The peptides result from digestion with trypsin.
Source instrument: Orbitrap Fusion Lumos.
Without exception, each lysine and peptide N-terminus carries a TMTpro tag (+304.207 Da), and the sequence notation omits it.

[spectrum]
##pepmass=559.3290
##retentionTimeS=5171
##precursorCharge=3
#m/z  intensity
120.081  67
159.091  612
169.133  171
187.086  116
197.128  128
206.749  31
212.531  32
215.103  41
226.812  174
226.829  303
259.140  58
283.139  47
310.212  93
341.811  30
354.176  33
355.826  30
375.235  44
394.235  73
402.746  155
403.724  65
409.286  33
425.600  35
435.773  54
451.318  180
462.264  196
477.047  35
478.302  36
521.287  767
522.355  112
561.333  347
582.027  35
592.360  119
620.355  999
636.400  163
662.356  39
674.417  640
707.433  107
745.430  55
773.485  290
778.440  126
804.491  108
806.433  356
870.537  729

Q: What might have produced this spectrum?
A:
* TDVWPVLVSVTR - 99%

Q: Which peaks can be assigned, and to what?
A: 159.091: Imm-W | 169.133: int PV-CO | 197.128: int PV | 215.103: int DV | 259.140: y2-NH3 | 310.212: int PVL | 375.235: y3 | 435.773: y8(2+) | 462.264: y4 | 521.287: b2 | 561.333: y5 | 592.360: a3 | 620.355: b3 | 674.417: y6 | 773.485: y7 | 778.440: a4 | 806.433: b4 | 870.537: y8